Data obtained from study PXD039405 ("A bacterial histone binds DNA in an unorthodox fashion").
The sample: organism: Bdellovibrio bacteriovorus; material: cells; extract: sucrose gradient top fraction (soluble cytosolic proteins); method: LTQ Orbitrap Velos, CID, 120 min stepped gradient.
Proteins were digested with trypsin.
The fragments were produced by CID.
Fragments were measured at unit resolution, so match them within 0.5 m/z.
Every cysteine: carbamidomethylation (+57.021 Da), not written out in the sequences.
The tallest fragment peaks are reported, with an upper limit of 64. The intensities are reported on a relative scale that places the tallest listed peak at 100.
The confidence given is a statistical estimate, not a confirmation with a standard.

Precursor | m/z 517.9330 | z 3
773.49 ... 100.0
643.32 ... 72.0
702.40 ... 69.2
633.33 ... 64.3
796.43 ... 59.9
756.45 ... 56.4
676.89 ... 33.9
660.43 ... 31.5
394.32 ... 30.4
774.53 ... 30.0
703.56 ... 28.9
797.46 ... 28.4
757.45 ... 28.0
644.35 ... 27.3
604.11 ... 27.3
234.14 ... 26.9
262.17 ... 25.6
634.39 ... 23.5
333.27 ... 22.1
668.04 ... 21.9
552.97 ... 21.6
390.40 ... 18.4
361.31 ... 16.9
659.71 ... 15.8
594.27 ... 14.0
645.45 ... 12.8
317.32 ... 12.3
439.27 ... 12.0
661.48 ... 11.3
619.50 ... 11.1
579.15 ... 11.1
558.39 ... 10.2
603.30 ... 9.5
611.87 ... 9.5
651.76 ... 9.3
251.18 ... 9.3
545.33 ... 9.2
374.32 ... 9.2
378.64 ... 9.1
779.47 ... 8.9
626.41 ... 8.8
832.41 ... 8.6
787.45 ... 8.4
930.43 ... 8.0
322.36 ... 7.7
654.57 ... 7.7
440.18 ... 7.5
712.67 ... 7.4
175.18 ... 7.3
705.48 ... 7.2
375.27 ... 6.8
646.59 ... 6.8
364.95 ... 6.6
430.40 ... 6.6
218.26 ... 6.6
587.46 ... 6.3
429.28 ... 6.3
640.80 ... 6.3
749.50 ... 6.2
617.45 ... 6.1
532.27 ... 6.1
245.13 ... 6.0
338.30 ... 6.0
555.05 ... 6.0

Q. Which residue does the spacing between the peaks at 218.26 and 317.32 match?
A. The interval measures 99.06 and matches valine (V), residue mass 99.07.

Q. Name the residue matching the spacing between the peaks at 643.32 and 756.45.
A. The distance between the peaks is 113.13, which fits the residue mass of leucine or isoleucine (L/I), 113.08.

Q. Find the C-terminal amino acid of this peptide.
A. K, lysine.

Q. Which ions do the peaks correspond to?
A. 218.26 y_2 +AK; 317.32 y_3 +V; 633.33 y_6 +NAM; 796.43 y_7 +Y; 676.89 y_12++; 712.67 y_13++ +A; 643.32 b_6; 322.36 b_6++; 756.45 b_7 +I; 378.64 b_7++; 552.97 b_10++ +YNA; 430.40 y_4-H2O; 668.04 b_12++ or y_12-H2O++; 634.39 y_6 M+1; 644.35 b_6 M+1; 757.45 b_7 M+1; 797.46 y_7 M+1

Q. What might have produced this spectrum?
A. KAEADQIYNAMVAK
Estimated probability: 99%
Alternative assignments: -

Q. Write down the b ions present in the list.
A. b6, b7 and b10.

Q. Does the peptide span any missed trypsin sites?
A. Missed after K1; count 1.

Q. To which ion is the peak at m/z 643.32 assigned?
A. The identity of the m/z 643.32 peak is b_6: the first 6 residues (KAEADQ), charge 1+.

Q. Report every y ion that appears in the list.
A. y2, y3, y6, y7, y12 and y13.